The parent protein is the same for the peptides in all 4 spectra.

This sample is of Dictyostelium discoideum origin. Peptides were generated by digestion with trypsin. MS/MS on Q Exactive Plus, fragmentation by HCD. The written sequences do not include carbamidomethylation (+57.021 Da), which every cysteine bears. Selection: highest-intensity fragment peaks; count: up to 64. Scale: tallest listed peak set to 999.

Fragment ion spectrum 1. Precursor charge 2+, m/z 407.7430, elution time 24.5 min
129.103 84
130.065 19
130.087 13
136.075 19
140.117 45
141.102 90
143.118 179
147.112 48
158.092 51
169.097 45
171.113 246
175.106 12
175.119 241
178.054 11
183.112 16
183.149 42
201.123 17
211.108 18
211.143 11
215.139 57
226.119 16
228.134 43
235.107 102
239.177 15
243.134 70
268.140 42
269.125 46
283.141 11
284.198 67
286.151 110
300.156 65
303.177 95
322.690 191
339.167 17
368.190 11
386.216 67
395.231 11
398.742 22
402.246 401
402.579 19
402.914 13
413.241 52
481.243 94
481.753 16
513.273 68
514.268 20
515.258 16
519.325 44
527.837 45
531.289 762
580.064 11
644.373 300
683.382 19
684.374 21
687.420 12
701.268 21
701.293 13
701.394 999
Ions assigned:
y1: 175.119
y2: 303.177
y3: 402.246
y4: 531.289
y5: 644.373
y5++: 322.690
y6: 701.394
b2: 171.113
b3: 284.198
b4: 413.241
y1-NH3: 158.092
y2-NH3: 286.151
y4-H2O: 513.273
y4-NH3: 514.268
y6-H2O: 683.382
y6-NH3: 684.374
b4-H2O: 395.231
a2: 143.118
p-H2O++: 398.742
int IE-CO: 215.139
int VQ: 228.134
int IE: 243.134
int GIE: 300.156
Candidate peptides:
1) LGIEVQR (secure)

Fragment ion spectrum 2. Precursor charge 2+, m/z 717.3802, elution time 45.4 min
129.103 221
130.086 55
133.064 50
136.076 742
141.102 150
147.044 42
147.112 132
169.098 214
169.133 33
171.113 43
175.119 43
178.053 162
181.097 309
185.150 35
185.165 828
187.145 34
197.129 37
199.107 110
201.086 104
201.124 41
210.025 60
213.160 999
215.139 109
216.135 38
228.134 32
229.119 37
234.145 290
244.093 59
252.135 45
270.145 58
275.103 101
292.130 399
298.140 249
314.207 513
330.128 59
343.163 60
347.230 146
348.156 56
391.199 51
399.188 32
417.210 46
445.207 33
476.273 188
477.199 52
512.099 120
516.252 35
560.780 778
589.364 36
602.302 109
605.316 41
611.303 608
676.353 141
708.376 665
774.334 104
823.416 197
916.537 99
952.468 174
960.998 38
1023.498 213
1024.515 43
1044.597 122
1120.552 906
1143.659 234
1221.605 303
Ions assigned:
y1: 147.112
y2: 234.145
y3: 347.230
y4: 476.273
y5: 605.316
y6: 676.353
y7: 823.416
y8: 952.468
y9: 1023.498
y10: 1120.552
y10++: 560.780
y11: 1221.605
y11++: 611.303
b2: 213.160
b3: 314.207
y1-H2O: 129.103
y1-NH3: 130.086
y2-H2O: 216.135
y11-H2O++: 602.302
a2: 185.165
p-H2O++: 708.376
int PA-CO: 141.102
int PA: 169.098
int TP-CO: 171.113
int TP-H2O: 181.097
int LT-CO: 187.145
int LT-H2O: 197.129
int TP: 199.107
int AE: 201.086
int IS: 201.124
int LT: 215.139
int TPA-H2O: 252.135
int TPA: 270.145
int PAE: 298.140
int AEE: 330.128
int AEF: 348.156
int TPAE: 399.188
int PAEF: 445.207
int EFAE: 477.199
Candidate peptides:
1) VLTPAEFAEEISK (secure)
Probable co-eluting peptide: YQVQDVLLDTIK (2+), giving b2 292.130, b3 391.199, y8 916.537, y9 1044.597, y10 1143.659

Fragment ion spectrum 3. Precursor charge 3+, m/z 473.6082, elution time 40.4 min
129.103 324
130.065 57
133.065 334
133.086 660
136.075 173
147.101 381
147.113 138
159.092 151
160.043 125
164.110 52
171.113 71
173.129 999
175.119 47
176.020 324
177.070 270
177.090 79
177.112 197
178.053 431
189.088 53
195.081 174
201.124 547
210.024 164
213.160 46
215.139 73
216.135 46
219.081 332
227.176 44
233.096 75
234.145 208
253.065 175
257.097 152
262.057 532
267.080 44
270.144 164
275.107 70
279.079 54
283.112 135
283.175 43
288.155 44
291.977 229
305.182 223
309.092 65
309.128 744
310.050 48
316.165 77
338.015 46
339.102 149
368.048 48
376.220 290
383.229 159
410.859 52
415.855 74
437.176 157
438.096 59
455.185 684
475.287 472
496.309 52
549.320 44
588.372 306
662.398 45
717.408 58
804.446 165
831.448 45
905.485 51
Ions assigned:
y1: 147.113
y2: 234.145
y3: 305.182
y4: 376.220
y5: 475.287
y6: 588.372
y7: 717.408
y8: 804.446
y9: 905.485
b2: 201.124
b3: 288.155
b8: 831.448
y1-H2O: 129.103
y2-H2O: 216.135
b3-H2O: 270.144
b4-H2O: 383.229
b5-H2O: 496.309
a2: 173.129
Candidate peptides:
1) TVSLITSEIVAASK (secure)

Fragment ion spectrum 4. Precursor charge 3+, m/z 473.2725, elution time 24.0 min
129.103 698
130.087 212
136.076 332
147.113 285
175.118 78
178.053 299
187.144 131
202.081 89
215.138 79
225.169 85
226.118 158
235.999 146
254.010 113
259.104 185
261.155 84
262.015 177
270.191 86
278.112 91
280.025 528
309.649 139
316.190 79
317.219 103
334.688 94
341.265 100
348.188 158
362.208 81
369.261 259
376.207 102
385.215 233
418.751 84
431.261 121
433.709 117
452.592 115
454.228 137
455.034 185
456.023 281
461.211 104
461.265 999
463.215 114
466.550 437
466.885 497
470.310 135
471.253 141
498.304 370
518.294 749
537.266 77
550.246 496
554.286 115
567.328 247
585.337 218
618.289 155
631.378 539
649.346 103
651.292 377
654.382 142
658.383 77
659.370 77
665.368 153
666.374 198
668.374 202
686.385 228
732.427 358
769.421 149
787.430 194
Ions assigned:
y1: 147.113
y3: 317.219
y4: 431.261
y5: 518.294
y6: 631.378
y6++: 316.190
y7: 732.427
b2: 270.191
b3: 369.261
b4: 498.304
b5: 585.337
b6: 686.385
b7: 787.430
y1-H2O: 129.103
y1-NH3: 130.087
b5-H2O: 567.328
b6-H2O: 668.374
b6-H2O++: 334.688
b7-H2O: 769.421
b7-H2O++: 385.215
a3: 341.265
a4: 470.310
int SNG: 259.104
Candidate peptides:
1) RIVESTTLSNGLK (secure)

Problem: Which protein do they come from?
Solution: Mitochondrial-processing peptidase subunit alpha-2 (mppA2, Q54F93).

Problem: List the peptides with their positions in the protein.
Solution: RIVESTTLSNGLK (20-32), LGIEVQR (81-87), TVSLITSEIVAASK (338-351), VLTPAEFAEEISK (392-404).

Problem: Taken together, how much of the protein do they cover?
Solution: 11% of the sequence (47 out of 445 residues).